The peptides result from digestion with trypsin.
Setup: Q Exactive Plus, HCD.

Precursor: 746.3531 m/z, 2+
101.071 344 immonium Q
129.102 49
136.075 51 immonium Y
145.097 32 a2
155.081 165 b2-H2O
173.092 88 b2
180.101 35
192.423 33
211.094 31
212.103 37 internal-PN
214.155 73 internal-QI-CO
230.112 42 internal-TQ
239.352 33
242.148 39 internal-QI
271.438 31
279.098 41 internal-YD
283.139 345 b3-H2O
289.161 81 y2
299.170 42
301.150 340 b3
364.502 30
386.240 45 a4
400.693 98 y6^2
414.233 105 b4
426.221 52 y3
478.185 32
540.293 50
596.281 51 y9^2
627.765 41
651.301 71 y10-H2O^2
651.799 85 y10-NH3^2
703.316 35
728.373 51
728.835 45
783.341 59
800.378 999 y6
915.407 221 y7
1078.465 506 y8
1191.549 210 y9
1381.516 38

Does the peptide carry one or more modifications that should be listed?
None to report.

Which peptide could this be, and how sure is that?
ATQIYDPNYHNR (0.99)